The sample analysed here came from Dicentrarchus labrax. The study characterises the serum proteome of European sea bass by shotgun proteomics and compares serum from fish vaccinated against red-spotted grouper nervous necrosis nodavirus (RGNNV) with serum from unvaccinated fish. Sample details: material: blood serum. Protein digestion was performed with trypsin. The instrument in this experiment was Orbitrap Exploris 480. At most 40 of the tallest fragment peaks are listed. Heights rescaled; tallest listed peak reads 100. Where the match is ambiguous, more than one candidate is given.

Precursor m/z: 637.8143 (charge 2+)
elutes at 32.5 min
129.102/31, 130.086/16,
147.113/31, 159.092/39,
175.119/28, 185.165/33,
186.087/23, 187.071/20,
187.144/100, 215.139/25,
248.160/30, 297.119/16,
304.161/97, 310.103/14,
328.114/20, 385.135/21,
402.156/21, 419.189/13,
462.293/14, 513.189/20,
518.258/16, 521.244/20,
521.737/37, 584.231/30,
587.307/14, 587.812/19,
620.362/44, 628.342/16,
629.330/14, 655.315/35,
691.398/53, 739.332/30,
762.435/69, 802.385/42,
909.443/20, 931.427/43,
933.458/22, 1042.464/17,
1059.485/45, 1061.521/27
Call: (pyro)-QSEGQAASATITK (0.99)
Molecular formula: C52H87N15O22
Bonds covered: 8 of 12
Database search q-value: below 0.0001
Protein: B30.2/SPRY domain-containing protein (si:ch211-14a17.10, A0A8P4GA14)
Species: Dicentrarchus labrax
Precursor neutral mass: 1273.614 Da
Peak assignments: 129.102: y1-H2O+; 130.086: y1-NH3+; 147.113: y1+; 248.160: y2+; 310.103: b3-H2O+; 328.114: b3+; 385.135: b4+; 462.293: y4+; 513.189: b5+; 584.231: b6+; 620.362: y6+; 691.398: y7+; 762.435: y8+